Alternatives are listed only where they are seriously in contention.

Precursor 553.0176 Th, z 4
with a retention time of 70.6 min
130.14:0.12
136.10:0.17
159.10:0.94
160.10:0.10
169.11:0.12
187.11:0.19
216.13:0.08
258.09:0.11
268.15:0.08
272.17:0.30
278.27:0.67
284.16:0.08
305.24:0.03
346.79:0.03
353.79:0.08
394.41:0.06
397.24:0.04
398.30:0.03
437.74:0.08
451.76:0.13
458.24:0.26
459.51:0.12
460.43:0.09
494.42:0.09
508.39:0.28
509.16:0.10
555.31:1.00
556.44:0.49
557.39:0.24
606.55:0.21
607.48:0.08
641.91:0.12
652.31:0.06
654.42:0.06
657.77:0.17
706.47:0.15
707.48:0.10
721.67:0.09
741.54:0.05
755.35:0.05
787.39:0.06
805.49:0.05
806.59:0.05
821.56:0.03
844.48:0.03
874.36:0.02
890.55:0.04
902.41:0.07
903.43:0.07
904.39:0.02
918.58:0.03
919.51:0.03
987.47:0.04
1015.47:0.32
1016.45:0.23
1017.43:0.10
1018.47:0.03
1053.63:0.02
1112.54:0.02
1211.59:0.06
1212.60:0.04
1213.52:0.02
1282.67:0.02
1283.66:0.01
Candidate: MHFVHCFLPVAEGWPGEPR [confident]
Modifications: none
Formula: C103H145N27O24S2
Monoisotopic mass: 2208.0397 Da
Error: +0.7 ppm
Bond coverage: 13 of 18
Peaks accounted for: 159.10 is immonium W, 258.09 is b4++, 272.17 is y2, 278.27 is y5++, 451.76 is b7++, 458.24 is y4, 508.39 is b8++, 555.31 is y5, 556.44 is y5 isotope, 606.55 is b10++, 641.91 is b11++, 652.31 is b5, 654.42 is y12++, 706.47 is b12++, 741.54 is y6, 755.35 is b6, 874.36 is a7, 902.41 is b7, 987.47 is a8, 1015.47 is b8, 1016.45 is b8 isotope, 1112.54 is b9, 1211.59 is b10, 1212.60 is b10 isotope, 1282.67 is b11, 1283.66 is b11 isotope

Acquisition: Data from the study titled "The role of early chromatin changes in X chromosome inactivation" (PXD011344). The sample was sourced from Mus musculus. Recorded for this sample: strain: TX1072 female embryonic stem cell line or derived clone; material: embryonic stem cell nuclear extract; extract: anti-FLAG immunoprecipitation, on-bead digest. The proteins had been digested by trypsin. Measured on Orbitrap Fusion (HCD). Fragment m/z values are accurate only to about 0.5.